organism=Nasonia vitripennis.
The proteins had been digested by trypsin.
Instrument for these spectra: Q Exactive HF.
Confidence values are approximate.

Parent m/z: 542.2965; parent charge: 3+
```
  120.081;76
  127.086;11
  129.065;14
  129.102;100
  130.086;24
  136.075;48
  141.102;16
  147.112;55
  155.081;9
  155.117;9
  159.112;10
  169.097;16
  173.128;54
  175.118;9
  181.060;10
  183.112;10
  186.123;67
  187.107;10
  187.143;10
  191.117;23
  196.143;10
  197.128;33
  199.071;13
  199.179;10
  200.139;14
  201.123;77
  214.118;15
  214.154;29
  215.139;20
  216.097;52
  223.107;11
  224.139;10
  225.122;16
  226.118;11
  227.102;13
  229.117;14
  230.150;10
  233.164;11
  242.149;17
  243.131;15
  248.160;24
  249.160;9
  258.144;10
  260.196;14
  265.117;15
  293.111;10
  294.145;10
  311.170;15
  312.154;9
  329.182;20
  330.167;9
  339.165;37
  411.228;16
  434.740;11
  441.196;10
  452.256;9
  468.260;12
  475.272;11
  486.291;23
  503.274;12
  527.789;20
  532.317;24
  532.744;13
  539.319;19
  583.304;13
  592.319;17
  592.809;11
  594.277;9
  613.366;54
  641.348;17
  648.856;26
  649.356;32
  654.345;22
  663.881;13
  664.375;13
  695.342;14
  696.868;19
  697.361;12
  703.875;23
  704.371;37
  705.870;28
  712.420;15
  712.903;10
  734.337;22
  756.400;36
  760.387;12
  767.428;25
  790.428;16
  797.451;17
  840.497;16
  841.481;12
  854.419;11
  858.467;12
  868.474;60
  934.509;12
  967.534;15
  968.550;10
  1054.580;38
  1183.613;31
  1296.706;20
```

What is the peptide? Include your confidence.
LSQLESVTLDKYTK (very high)

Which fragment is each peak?
- 147.112: y1
- 248.160: y2
- 411.228: y3
- 539.319: y4
- 654.345: y5
- 767.428: y6
- 868.474: y7
- 434.740: y7^2+
- 967.534: y8
- 1054.580: y9
- 527.789: y9^2+
- 1183.613: y10
- 592.319: y10^2+
- 1296.706: y11
- 648.856: y11^2+
- 756.400: y13^2+
- 201.123: b2
- 329.182: b3
- 858.467: b8
- 129.102: y1-18
- 130.086: y1-17
- 230.150: y2-18
- 475.272: y8-18^2+
- 583.304: y10-18^2+
- 703.875: y12-18^2+
- 704.371: y12-17^2+
- 183.112: b2-18
- 311.170: b3-18
- 312.154: b3-17
- 173.128: a2
- 330.167: internal LES
- 136.075: imm Y
- 649.356: y11^2+ 13C

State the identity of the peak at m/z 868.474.
m/z 868.474 is labelled y7, which refers to the last 7 residues (TLDKYTK), charge 1+.

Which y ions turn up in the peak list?
y1, y2, y3, y4, y5, y6, y7, y8, y9, y10, y11 and y13.

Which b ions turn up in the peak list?
b2, b3 and b8.

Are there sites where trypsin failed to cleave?
1 left uncut: after K11.